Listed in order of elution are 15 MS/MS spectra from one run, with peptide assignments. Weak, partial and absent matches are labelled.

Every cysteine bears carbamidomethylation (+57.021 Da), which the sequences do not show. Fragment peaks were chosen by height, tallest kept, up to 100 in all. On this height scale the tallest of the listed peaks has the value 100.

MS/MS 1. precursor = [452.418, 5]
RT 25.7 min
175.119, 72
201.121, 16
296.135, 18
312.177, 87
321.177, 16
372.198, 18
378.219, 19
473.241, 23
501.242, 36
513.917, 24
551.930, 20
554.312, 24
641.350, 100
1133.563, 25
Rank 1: GTRGESGGQTGHTYDISNKHR, 0.90
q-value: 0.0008
Order taken from the database: G1-G4, S6-H12, T13-I16, N18-K19
Identified fragments: 175.12 (y1), 312.18 (y2), 554.31 (y4), 641.35 (y5), 321.18 (y5^2), 1133.56 (y9), 372.20 (b4), 501.24 (b5), 201.12 (int. IS), 296.14 (int. TGH)

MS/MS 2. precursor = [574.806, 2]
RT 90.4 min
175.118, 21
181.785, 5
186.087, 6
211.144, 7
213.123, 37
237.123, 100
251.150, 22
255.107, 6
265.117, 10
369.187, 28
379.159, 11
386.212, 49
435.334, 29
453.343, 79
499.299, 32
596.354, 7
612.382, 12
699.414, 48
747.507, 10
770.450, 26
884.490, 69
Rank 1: TYNASLIPNR, 0.99
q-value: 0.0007
Order taken from the database: T1-Y2, P8-N9
Identified fragments: 175.12 (y1), 386.21 (y3), 499.30 (y4), 612.38 (y5), 699.41 (y6), 770.45 (y7), 884.49 (y8), 265.12 (b2), 379.16 (b3), 369.19 (y3-NH3), 237.12 (a2), 186.09 (int. NA), 211.14 (int. IP)

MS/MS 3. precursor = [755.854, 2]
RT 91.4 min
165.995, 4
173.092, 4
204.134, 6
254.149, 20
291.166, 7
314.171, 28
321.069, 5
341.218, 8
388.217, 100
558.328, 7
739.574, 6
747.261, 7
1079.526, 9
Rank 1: ATVCCYPTGIPSGK, 0.90
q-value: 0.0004
Order taken from the database: A1-T2, V3-C4, C5-T8, G9-I10, G13-K14
Identified fragments: 204.13 (y2), 291.17 (y3), 388.22 (y4), 558.33 (y6), 1079.53 (y10), 173.09 (b2), 254.15 (b3-H2O), 321.07 (int. CC)

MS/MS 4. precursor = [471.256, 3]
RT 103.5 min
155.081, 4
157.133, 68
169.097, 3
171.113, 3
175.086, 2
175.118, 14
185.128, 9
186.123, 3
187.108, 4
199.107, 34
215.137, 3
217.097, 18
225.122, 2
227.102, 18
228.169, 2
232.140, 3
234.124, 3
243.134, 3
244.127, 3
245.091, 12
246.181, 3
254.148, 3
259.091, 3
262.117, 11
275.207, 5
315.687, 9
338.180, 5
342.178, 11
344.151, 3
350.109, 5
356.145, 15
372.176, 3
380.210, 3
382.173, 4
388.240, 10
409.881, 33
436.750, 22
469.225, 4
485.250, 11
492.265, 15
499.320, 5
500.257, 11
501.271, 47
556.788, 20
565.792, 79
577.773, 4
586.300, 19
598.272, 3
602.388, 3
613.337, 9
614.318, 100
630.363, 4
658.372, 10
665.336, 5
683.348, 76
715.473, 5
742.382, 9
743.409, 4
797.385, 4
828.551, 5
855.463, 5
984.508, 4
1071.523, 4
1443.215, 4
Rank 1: AIPEELEIERGR, 0.99
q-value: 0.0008
Order taken from the database: A1-I2, I8-E9
Identified fragments: 175.12 (y1), 232.14 (y2), 388.24 (y3), 630.36 (y5), 315.69 (y5^2), 380.21 (y6^2), 436.75 (y7^2), 501.27 (y8^2), 565.79 (y9^2), 614.32 (y10^2), 409.88 (y10^3), 185.13 (b2), 500.26 (y4-NH3), 613.34 (y5-NH3), 742.38 (y6-NH3), 855.46 (y7-NH3), 984.51 (y8-NH3), 492.27 (y8-H2O^2), 556.79 (y9-H2O^2), 157.13 (a2), 199.11 (int. PE-CO), 215.14 (int. EL-CO), 225.12 (int. EL-H2O), 227.10 (int. PE), 243.13 (int. EL), 259.09 (int. EE), 356.15 (int. PEE), 372.18 (int. EEL), 469.23 (int. IPEE), 598.27 (int. PEELE)

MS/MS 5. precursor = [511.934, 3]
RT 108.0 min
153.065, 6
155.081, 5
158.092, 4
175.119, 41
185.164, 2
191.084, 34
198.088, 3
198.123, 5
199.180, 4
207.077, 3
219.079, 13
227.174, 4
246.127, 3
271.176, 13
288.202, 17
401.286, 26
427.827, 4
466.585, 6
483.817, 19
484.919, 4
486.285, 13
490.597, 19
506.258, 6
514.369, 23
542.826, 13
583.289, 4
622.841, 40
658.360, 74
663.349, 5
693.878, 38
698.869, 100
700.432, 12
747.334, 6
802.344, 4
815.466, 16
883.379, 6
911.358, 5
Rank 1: M[Oxidation]AACLRDGEIILR, 0.99
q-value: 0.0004
Order taken from the database: G8-E9
Identified fragments: 175.12 (y1), 288.20 (y2), 401.29 (y3), 514.37 (y4), 700.43 (y6), 815.47 (y7), 486.29 (y8^2), 542.83 (y9^2), 622.84 (y10^2), 658.36 (y11^2), 693.88 (y12^2), 219.08 (b2), 158.09 (y1-NH3), 271.18 (y2-NH3), 155.08 (b2-CH4SO), 191.08 (a2), 490.60 (parent-CH4SO^3), 506.26 (parent-NH3^3), 199.18 (int. II-CO), 227.17 (int. II)

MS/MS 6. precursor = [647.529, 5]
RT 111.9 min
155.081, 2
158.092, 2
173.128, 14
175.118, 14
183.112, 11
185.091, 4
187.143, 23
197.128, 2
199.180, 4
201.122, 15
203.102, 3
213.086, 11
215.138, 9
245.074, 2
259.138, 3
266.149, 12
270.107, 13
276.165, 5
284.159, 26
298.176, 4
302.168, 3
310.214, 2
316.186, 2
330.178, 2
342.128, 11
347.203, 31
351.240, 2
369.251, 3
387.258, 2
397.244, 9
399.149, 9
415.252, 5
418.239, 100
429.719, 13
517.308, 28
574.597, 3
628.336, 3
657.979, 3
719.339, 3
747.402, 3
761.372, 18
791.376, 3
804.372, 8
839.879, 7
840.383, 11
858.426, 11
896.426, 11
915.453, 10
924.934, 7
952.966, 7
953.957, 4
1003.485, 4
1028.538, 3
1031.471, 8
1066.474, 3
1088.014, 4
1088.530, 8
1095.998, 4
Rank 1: VTTIIGYGSPNKADTHDVHGAALGPDEVAATR, 0.45; alternatively VTTLIGYGSPNKADTHDVHGAALGPDEVAATR, 0.45
Identified fragments for the leading candidate: 175.12 (y1), 276.17 (y2), 347.20 (y3), 418.24 (y4), 517.31 (y5), 761.37 (y7), 858.43 (y8), 429.72 (y8^2), 915.45 (y9), 1028.54 (y10), 201.12 (b2), 302.17 (b3), 415.25 (b4), 158.09 (y1-NH3), 259.14 (y2-NH3), 330.18 (y3-NH3), 628.34 (y6-H2O), 183.11 (b2-H2O), 284.16 (b3-H2O), 397.24 (b4-H2O), 173.13 (a2), 387.26 (a4), 155.08 (int. GP), 185.09 (int. SP), 187.14 (int. TI-CO), 197.13 (int. TI-H2O), 203.10 (int. TT), 213.09 (int. PD), 215.14 (int. TI), 245.07 (int. DE), 270.11 (int. GPD), 298.18 (int. TTI-H2O), 316.19 (int. TTI), 342.13 (int. PDE), 399.15 (int. GPDE)

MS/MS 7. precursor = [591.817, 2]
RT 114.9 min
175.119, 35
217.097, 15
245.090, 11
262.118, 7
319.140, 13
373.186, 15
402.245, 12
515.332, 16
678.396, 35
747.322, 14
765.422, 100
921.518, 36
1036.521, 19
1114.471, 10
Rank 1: FNGVSYIVQR, 0.99
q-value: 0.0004
Order taken from the database: F1-N2, V8-Q9
Identified fragments: 175.12 (y1), 402.25 (y3), 515.33 (y4), 678.40 (y5), 765.42 (y6), 921.52 (y8), 262.12 (b2), 319.14 (b3), 245.09 (b2-NH3)

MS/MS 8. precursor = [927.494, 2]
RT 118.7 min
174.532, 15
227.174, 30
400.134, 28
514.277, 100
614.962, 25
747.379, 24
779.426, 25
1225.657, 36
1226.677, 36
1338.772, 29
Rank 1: QCQVLSFIVHKPNQR, 0.90
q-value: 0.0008
Order taken from the database: Q1-V4, S6-V9, H10-K11, P12-R15
Identified fragments: 514.28 (y4), 779.43 (y6), 1225.66 (y10), 1338.77 (y11), 400.13 (b3-NH3)

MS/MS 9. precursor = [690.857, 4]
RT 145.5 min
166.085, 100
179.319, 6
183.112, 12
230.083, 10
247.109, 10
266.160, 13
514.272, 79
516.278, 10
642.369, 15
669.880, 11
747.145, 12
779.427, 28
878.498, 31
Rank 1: VM[Oxidation]GFDNVKQCQVLSFIVHKPNQR, 0.90
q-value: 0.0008
Order taken from the database: V1-M2, G3-V12, L13-I16, P20-R23
Identified fragments: 514.27 (y4), 642.37 (y5), 779.43 (y6), 878.50 (y7), 669.88 (y11^2), 247.11 (b2), 183.11 (b2-CH4SO), 266.16 (int. HK)

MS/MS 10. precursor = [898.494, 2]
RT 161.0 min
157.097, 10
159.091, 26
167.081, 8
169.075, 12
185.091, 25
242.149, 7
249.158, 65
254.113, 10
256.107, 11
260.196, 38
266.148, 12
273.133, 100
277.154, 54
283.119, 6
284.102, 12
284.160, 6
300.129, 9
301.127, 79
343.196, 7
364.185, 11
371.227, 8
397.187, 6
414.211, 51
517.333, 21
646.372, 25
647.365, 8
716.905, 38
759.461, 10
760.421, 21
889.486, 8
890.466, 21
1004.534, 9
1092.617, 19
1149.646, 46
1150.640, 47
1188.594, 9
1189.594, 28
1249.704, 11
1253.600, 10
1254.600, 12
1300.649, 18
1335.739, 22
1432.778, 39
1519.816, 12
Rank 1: YLSPSVGGYLIEKELK, 0.99
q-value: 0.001
Order taken from the database: Y1-L2, S5-V6, G8-L10, K13-E14, L15-K16
Identified fragments: 260.20 (y2), 517.33 (y4), 646.37 (y5), 759.46 (y6), 1092.62 (y9), 1149.65 (y10), 1335.74 (y12), 1432.78 (y13), 716.91 (y13^2), 1519.82 (y14), 760.42 (y14^2), 277.15 (b2), 364.19 (b3), 371.23 (y3-H2O), 249.16 (a2), 889.49 (parent-H2O^2), 157.10 (int. VG), 167.08 (int. SP-H2O), 185.09 (int. SP), 266.15 (int. PSV-H2O), 284.16 (int. PSV), 1150.64 (y10 isotope)

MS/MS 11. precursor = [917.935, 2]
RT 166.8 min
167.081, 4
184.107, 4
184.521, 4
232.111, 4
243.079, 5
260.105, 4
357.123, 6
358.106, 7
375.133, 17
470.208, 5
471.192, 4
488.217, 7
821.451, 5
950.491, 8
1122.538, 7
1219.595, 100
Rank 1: QMDLQPGDEFEISLGR, 0.90
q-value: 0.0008
Order taken from the database: Q1-M2, G7-D8, F10-R16
Identified fragments: 821.45 (y7), 950.49 (y8), 1122.54 (y10), 1219.60 (y11), 260.11 (b2), 375.13 (b3), 488.22 (b4), 243.08 (b2-NH3), 357.12 (b3-H2O), 358.11 (b3-NH3), 470.21 (b4-H2O), 471.19 (b4-NH3), 232.11 (a2)

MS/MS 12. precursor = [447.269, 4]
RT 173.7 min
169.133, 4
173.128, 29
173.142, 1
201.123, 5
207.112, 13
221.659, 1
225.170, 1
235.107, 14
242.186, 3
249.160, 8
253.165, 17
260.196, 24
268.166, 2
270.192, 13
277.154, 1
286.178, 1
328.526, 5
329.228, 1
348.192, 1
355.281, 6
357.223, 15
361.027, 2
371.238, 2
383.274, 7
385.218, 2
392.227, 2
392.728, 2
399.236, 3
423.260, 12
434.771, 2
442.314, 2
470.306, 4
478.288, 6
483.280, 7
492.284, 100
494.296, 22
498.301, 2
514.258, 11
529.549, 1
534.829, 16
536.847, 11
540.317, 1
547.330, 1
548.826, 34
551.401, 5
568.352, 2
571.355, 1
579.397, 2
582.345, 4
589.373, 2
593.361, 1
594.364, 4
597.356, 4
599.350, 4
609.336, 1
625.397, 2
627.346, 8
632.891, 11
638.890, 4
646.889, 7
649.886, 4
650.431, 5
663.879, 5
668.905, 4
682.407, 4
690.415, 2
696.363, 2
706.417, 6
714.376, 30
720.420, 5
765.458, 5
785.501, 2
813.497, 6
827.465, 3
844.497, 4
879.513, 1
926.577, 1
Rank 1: SLRLEDLRIPVAYLK, 0.99
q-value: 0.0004
Order taken from the database: S1-L2
Identified fragments: 260.20 (y2), 423.26 (y3), 494.30 (y4), 593.36 (y5), 690.42 (y6), 536.85 (y9^2), 594.36 (y10^2), 201.12 (b2), 357.22 (b3), 470.31 (b4), 599.35 (b5), 714.38 (b6), 827.47 (b7), 492.28 (b8^2), 328.53 (b8^3), 548.83 (b9^2), 597.36 (b10^2), 646.89 (b11^2), 682.41 (b12^2), 547.33 (b14^3), 242.19 (y2-H2O), 649.89 (y11-H2O^2), 706.42 (y12-H2O^2), 696.36 (b6-H2O), 483.28 (b8-H2O^2), 540.32 (b9-NH3^2), 173.13 (a2), 329.23 (a3), 442.31 (a4), 571.36 (a5), 207.11 (int. AY-CO), 235.11 (int. AY), 249.16 (int. YL-CO), 268.17 (int. PVA), 270.19 (int. LR), 277.15 (int. YL), 348.19 (int. AYL), 383.27 (int. LRL), 385.22 (int. DLR), 399.24 (int. RLE), 498.30 (int. DLRI), 514.26 (int. RLED)

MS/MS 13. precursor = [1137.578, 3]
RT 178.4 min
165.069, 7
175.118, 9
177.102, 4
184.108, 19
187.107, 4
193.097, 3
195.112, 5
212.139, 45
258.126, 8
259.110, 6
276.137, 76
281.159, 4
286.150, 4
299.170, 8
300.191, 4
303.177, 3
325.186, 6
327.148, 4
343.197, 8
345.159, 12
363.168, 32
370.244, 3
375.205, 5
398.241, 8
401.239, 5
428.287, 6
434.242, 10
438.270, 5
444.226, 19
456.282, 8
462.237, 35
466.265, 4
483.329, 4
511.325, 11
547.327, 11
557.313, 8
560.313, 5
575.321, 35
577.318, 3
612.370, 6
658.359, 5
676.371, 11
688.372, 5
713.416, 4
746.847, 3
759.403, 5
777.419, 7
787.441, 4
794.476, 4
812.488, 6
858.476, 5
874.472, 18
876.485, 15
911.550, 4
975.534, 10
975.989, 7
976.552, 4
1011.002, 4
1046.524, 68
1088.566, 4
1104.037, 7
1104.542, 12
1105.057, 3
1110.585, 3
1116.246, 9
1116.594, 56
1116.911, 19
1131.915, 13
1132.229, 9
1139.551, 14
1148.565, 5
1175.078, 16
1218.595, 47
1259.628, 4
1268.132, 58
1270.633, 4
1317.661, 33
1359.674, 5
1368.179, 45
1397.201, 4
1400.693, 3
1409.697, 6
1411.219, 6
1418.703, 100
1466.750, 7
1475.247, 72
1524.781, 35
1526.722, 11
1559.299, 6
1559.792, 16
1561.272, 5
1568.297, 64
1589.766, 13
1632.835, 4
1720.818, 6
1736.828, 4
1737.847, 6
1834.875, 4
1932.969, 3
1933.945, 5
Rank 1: M[Oxidation]KSVLSTTVASADLAGRFPSGSDLESVQGSLQR, 0.65; alternatively M[Oxidation]KSVLTSTVASADLAGRFPSGSDLESVQGSLQR, 0.25
Identified fragments for the leading candidate: 175.12 (y1), 303.18 (y2), 560.31 (y5), 688.37 (y6), 787.44 (y7), 874.47 (y8), 1116.59 (y10), 1418.70 (y28^2), 1475.25 (y29^2), 1524.78 (y30^2), 1568.30 (y31^2), 1088.57 (y32^3), 276.14 (b2), 363.17 (b3), 462.24 (b4), 575.32 (b5), 286.15 (y2-NH3), 1409.70 (y28-H2O^2), 1559.30 (y31-H2O^2), 212.14 (b2-CH4SO), 258.13 (b2-H2O), 259.11 (b2-NH3), 299.17 (b3-CH4SO), 345.16 (b3-H2O), 398.24 (b4-CH4SO), 444.23 (b4-H2O), 511.33 (b5-CH4SO), 557.31 (b5-H2O), 1139.55 (b23-NH3^2), 434.24 (a4), 547.33 (a5), 1116.25 (parent-CH4SO^3), 187.11 (int. SV), 300.19 (int. SVL), 401.24 (int. VLST), 428.29 (int. KSVL), 1559.79 (y31-H2O^2 isotope)

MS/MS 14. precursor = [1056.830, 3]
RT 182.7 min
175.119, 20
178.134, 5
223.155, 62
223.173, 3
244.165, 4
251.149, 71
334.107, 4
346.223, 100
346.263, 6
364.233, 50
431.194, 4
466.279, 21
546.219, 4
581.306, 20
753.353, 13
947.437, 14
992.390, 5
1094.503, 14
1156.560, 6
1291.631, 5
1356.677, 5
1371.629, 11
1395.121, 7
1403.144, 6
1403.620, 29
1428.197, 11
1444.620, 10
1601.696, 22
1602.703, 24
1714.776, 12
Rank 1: HIIPAFDDLGM[Oxidation]EVIGTGYEFGHGDDYKR, 0.90
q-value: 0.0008
Order taken from the database: H1-I2, P4-V13, G15-E19, G21-H22, G23-D24, Y26-K27
Identified fragments: 175.12 (y1), 466.28 (y3), 581.31 (y4), 753.35 (y6), 947.44 (y8), 1094.50 (y9), 1601.70 (y14), 1714.78 (y15), 1403.14 (y25^2), 251.15 (b2), 364.23 (b3), 346.22 (b3-H2O), 1291.63 (b12-CH4SO), 223.16 (a2), 334.11 (int. GM[Oxidation]E), 431.19 (int. PAFD), 546.22 (int. PAFDD), 1602.70 (y14 isotope)

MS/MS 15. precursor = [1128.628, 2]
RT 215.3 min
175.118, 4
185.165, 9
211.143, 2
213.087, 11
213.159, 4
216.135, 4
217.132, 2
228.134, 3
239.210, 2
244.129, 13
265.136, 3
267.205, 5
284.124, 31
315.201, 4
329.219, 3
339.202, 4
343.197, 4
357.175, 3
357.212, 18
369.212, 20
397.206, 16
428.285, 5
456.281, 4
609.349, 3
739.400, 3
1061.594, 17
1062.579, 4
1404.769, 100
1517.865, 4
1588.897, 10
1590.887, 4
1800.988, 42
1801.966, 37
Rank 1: IVSGVPDAIPFVGPFIVELMR, 0.90
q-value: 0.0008
Order taken from the database: I1-V2, S3-G4, P6-D7, P10-V12, G13-M20
Identified fragments: 175.12 (y1), 1061.59 (y9), 1404.77 (y12), 1517.87 (y13), 1588.90 (y14), 1800.99 (y16), 213.16 (b2), 357.21 (b4), 456.28 (b5), 739.40 (b8), 339.20 (b4-H2O), 185.17 (a2), 329.22 (a4), 428.29 (a5), 211.14 (int. IP), 213.09 (int. PD), 244.13 (int. VSG), 284.12 (int. PDA), 343.20 (int. VSGV), 397.21 (int. PDAI)

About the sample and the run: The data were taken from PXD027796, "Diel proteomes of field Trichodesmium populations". Recorded for this sample: organism: Trichodesmium; material: colonies of mixed morphology; setting: open ocean surface, subtropical Atlantic; extract: SDS protein extract, tryptic digest. Digestion enzyme: trypsin. Analysis was carried out on Q Exactive HF.